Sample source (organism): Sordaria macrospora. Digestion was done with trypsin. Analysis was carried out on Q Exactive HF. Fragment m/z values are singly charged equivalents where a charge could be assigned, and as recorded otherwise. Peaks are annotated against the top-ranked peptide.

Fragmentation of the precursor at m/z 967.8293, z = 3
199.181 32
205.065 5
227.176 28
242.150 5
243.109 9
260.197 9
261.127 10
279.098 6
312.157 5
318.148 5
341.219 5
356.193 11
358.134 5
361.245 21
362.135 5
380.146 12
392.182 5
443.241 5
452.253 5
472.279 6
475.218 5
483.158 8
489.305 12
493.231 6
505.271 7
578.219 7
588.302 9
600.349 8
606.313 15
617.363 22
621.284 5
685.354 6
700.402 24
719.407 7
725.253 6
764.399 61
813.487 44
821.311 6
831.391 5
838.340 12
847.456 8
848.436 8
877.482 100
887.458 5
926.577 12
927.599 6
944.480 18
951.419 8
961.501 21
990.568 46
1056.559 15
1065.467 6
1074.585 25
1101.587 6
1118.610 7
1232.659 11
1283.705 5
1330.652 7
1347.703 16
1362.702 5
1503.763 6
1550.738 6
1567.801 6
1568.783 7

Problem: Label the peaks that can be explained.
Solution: 260.197: y2 +LK | 361.245: y3 +T | 489.305: y4 +Q | 617.363: y5 +Q | 764.399: y6 +M(ox) | 877.482: y7 +I | 990.568: y8 +I | 1232.659: y10 +NQ | 1347.703: y11 +D | 227.176: b2 +LL | 505.271: b4 +YD | 606.313: b5 +T | 719.407: b6 +L | 847.456: b7 +Q | 961.501: b8 +N | 1074.585: b9 +I | 472.279: y4-17 | 700.402: y6-64 | 813.487: y7-64 | 1101.587: y9-17 | 1283.705: y11-64 | 1550.738: y13-17 | 588.302: b5-18 | 944.480: b8-17 | 199.181: a2 | 205.065: int M(ox)G | 242.150: int LQ | 243.109: int QN | 261.127: int LM(ox) | 279.098: int YD | 318.148: int LM(ox)G | 341.219: int NIL | 356.193: int LQN | 358.134: int DNQ | 362.135: int YDT-18 | 380.146: int YDT | 392.182: int LYD | 483.158: int M(ox)GYD | 493.231: int LYDT

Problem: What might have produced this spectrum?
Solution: {"LLYDTLQNILM(ox)GYDNQIIM(ox)QQTLK": "99%"}